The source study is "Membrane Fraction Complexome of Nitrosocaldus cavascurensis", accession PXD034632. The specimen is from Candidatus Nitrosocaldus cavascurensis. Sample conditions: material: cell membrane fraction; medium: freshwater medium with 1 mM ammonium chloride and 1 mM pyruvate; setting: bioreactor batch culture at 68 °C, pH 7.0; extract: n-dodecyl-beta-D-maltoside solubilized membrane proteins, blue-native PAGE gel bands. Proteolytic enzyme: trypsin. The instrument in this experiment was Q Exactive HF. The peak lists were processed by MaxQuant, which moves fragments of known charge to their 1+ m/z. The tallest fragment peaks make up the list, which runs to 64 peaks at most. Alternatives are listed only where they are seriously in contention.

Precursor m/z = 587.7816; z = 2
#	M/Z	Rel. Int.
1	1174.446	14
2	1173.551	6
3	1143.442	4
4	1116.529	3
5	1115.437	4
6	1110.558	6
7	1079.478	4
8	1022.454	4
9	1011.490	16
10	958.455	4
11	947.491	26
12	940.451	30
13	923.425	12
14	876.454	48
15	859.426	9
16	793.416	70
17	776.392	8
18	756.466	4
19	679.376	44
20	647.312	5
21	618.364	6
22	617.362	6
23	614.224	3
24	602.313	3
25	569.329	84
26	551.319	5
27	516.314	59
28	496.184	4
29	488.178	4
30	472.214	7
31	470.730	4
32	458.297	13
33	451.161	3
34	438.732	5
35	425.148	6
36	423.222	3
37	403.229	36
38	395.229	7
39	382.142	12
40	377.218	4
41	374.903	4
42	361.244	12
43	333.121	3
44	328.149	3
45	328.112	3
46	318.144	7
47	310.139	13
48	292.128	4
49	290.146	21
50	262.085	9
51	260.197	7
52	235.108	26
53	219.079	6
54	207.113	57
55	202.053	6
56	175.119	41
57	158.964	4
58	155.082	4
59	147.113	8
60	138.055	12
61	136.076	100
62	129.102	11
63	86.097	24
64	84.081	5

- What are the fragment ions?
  {"imm. Y": 136.076, "y6": 793.416, "y4": 516.314, "a2": 207.113, "y7-CH4SO": 876.454, "y5": 679.376, "y1": 175.119, "y3": 403.229, "y7": 940.451, "y8-CH4SO": 947.491, "b2": 235.108, "imm. L/I": 86.097, "y2": 290.146, "y8": 1011.490, "y7-NH3": 923.425, "b3": 382.142, "internal-M[+15.9949]N": 262.085, "y6-NH3": 776.392, "b3-CH4SO": 318.144, "internal-AM[+15.9949]": 219.079, "internal-M[+15.9949]NY": 425.148, "y7-CH4SO²⁺": 438.732, "b4": 496.184, "y7²⁺": 470.730, "internal-AM[+15.9949]N": 333.121}

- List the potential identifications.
  YAM[+15.9949]NYLIDR
Confidence: firm, 99%

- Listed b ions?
  b2, b3 and b4.

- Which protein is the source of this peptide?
  Peptide/opine/nickel ABC uptake transporter, substrate-binding protein (NCAV_0776, A0A2K5AQR5), residues 123 to 131.

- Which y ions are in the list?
  y1, y2, y3, y4, y5, y6, y7 and y8.